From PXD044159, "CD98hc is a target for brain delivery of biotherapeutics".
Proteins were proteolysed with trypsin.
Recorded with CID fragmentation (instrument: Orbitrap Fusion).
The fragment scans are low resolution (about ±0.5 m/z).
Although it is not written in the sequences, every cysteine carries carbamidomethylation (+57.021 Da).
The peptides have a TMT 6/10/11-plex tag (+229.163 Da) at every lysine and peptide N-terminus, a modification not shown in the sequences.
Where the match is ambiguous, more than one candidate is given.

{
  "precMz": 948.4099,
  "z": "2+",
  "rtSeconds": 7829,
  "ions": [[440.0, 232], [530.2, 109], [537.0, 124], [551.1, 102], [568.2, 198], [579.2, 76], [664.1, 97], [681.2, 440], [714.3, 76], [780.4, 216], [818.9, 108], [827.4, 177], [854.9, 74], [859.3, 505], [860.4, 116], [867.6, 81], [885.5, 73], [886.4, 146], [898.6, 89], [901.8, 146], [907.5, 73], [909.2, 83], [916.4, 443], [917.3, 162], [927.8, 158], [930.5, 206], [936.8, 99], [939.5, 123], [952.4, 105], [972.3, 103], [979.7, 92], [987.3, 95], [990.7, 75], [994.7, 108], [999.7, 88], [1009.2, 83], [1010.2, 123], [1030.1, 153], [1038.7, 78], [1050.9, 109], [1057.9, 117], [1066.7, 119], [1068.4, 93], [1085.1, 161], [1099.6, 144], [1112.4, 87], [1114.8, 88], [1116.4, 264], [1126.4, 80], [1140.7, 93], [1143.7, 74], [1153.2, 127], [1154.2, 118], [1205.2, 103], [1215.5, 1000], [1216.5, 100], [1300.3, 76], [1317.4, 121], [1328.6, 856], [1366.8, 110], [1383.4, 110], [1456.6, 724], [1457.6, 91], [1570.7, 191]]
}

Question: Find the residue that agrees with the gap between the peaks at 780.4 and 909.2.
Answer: The distance between the peaks is 128.8, which fits the residue mass of glutamate (E), 129.0.

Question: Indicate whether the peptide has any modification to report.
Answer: Yes, it bears oxidation on M12.

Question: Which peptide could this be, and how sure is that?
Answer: EGYCFTEVLQNM(ox)C
ID confidence: 99%

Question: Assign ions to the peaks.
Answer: {"440.0": "y(3)", "568.2": "y(4)", "681.2": "y(5)", "780.4": "y(6)", "909.2": "y(7)", "1317.4": "y(10)", "579.2": "b(3)", "886.4": "b(5)", "987.3": "b(6)", "1116.4": "b(7)", "1215.5": "b(8)", "1328.6": "b(9)", "1456.6": "b(10)", "1570.7": "b(11)", "551.1": "y(4)-NH3", "1300.3": "y(10)-NH3", "939.5": "prec-H2O^2", "1216.5": "b(8) isotope", "1457.6": "b(10) isotope"}

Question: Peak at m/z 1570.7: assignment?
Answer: You are looking at b(11) at m/z 1570.7, which corresponds to the first 11 residues (EGYCFTEVLQN), charge 1+.

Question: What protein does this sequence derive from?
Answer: Fibrillin-1 (FBN1, P35555), residues 2336 to 2348.

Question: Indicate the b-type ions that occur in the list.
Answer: b3, b5, b6, b7, b8, b9, b10 and b11.

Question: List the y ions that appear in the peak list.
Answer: y3, y4, y5, y6, y7 and y10.